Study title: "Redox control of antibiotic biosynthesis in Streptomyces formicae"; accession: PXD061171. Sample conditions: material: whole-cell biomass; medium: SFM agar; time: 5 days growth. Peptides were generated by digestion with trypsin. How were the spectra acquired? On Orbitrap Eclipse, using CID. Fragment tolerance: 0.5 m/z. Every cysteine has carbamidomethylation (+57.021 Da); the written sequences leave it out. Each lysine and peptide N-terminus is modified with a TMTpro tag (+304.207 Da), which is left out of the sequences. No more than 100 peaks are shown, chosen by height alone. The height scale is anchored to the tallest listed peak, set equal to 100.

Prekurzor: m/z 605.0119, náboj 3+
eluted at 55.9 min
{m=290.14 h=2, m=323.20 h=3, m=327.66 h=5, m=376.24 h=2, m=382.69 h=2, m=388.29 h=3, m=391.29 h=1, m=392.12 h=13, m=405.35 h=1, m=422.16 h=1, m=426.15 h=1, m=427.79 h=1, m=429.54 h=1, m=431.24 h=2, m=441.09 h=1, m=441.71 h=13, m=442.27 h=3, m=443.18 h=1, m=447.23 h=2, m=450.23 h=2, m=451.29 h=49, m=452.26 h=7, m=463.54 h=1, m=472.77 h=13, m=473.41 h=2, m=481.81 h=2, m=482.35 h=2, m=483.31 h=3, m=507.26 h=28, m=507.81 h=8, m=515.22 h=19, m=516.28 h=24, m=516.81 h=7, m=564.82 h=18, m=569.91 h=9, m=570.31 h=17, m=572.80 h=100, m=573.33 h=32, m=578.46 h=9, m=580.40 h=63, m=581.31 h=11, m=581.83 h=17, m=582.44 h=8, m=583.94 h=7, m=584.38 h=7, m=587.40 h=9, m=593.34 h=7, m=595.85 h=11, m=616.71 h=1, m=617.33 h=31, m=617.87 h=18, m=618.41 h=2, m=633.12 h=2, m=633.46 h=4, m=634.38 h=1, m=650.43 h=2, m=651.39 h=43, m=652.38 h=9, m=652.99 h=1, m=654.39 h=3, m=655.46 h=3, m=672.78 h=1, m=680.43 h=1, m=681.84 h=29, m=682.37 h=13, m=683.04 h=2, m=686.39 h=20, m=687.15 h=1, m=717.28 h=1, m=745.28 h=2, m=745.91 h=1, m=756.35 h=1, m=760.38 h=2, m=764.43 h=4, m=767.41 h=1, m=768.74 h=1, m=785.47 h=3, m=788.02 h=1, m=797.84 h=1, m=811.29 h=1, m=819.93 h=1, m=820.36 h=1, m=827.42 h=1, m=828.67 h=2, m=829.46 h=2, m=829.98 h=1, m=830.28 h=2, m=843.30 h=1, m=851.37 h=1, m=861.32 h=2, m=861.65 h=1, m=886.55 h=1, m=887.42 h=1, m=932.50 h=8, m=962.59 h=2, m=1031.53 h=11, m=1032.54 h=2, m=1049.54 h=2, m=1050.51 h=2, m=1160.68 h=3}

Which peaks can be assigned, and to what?
m/z 451.29: y1
m/z 580.40: y2
m/z 651.39: y3
m/z 764.43: y4
m/z 481.81: b7^2
m/z 1049.54: b8
m/z 581.83: b9^2
m/z 617.33: b10^2
m/z 681.84: b11^2
m/z 633.46: y3-H2O
m/z 472.77: b7-H2O^2
m/z 1031.53: b8-H2O
m/z 572.80: b9-H2O^2
m/z 516.28: a3 or b8-H2O^2
m/z 452.26: y1 isotope
m/z 581.31: y2 isotope
m/z 634.38: y3-H2O isotope
m/z 652.38: y3 isotope
m/z 1032.54: b8-H2O isotope
m/z 1050.51: b8 isotope

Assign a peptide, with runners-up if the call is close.
AAPDTTTSLAEK
Chance of being right: 0.99

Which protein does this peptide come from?
Cell envelope-associated transcriptional attenuator LytR-CpsA-Psr (KY5_3209, A0A291Q9Q4), residues 461 to 472.

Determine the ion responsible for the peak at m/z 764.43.
That's y4 at m/z 764.43, in other words the last 4 residues (LAEK), charge 1+.

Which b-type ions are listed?
b7, b8, b9, b10 and b11.